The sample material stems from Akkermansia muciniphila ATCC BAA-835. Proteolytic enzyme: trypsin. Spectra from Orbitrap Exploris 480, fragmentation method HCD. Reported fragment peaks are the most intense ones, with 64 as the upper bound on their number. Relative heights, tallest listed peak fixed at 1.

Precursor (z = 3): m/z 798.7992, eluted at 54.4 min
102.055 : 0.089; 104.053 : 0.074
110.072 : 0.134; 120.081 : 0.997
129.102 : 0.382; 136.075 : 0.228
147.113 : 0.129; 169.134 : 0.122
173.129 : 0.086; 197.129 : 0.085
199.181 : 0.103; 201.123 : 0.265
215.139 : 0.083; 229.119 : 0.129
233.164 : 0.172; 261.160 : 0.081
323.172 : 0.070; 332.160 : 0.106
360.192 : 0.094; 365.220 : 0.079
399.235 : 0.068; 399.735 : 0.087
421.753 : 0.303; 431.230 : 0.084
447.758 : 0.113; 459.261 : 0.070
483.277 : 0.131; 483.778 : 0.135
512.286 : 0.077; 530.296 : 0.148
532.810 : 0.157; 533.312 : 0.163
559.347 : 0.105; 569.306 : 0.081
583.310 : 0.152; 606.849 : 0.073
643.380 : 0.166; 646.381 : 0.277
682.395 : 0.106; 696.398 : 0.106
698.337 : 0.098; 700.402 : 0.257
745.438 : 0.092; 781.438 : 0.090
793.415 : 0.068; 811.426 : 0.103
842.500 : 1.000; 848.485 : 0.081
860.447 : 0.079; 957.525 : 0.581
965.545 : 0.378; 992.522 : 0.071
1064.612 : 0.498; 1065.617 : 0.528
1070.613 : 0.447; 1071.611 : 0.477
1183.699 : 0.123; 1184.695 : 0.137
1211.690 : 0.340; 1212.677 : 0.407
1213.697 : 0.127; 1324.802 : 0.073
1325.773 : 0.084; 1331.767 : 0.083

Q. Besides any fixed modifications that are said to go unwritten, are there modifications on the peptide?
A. Negative.

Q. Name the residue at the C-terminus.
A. Residue: lysine (K).

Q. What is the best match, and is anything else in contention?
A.
  APYVVLGPPAVFIIDPVSGELIK | near certain

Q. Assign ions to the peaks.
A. immonium E at 102.055; immonium F at 120.081; y1-H2O at 129.102; immonium Y at 136.075; y1 at 147.113; int. PV-CO at 169.134; int. PV at 197.129; int. ID-CO at 201.123; int. ID at 229.119; int. FI-CO at 233.164; int. FI at 261.160; int. GPPA at 323.172; b3 at 332.160; int. PYV at 360.192; int. LGPP at 365.220; y8²⁺ at 421.753; b4 at 431.230; int. PYVV at 459.261; b5-H2O at 512.286; b5 at 530.296; y5 at 559.347; int. PVSGEL at 583.310; b6 at 643.380; y6 at 646.381; b7-H2O at 682.395; b7 at 700.402; y7 at 745.438; y8 at 842.500; y9 at 957.525; b10 at 965.545; b11 at 1064.612; b11+i at 1065.617; y10 at 1070.613; y10+i at 1071.611; y11 at 1183.699; y11+i at 1184.695; b12 at 1211.690

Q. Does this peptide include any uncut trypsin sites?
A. Missed sites: 0.

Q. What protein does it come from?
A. Thioredoxin family protein (Amuc_0852, B2UQF0), residues 137 to 159.

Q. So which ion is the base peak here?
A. mz=842.500; ion=y8; description=the last 8 residues (PVSGELIK), charge 1+